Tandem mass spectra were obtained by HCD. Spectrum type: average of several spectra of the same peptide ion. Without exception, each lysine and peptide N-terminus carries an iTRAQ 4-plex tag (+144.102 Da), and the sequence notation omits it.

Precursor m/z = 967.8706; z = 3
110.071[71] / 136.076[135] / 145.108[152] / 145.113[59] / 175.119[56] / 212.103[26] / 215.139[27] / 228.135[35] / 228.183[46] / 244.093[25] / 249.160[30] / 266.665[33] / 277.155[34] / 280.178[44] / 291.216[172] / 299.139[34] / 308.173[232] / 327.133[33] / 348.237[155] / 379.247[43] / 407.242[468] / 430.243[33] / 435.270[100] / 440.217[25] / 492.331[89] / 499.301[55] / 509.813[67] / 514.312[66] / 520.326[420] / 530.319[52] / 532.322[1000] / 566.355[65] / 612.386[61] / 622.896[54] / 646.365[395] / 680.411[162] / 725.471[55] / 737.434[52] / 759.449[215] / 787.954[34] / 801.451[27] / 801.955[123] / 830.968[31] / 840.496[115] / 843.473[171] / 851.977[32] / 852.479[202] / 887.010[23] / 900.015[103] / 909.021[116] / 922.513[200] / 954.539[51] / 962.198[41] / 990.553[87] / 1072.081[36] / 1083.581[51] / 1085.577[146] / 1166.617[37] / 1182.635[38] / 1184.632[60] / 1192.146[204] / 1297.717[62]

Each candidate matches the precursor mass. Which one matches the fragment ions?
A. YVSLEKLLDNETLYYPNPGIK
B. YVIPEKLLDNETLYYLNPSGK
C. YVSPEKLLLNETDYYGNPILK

B (YVIPEKLLDNETLYYLNPSGK). b and y ions matched in the spectrum: 5 for A, 23 for B and 5 for C.

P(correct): 99%
Peaks accounted for:
291.216	y1
348.237	y2
435.270	y3
532.322	y4
266.665	y4^2+
646.365	y5
759.449	y6
922.513	y7
1085.577	y8
1297.717	y20^2+
308.173	b1
407.242	b2
520.326	b3
509.813	b6^2+
566.355	b7^2+
622.896	b8^2+
680.411	b9^2+
737.434	b10^2+
801.955	b11^2+
852.479	b12^2+
909.021	b13^2+
990.553	b14^2+
1072.081	b15^2+
514.312	y4-18
1182.635	y18-18^2+
843.473	b12-18^2+
900.015	b13-18^2+
280.178	a1
379.247	a2
492.331	a3
962.198	precursor-17^3+
212.103	int NP
215.139	int TL
228.135	int LN
244.093	int NE
249.160	int LY-28
277.155	int LY
299.139	int NPS
327.133	int YY
440.217	int LYY
499.301	int PEK
612.386	int IPEK
725.471	int PEKLL
840.496	int PEKLLD
136.076	immonium Y
145.108	tag ion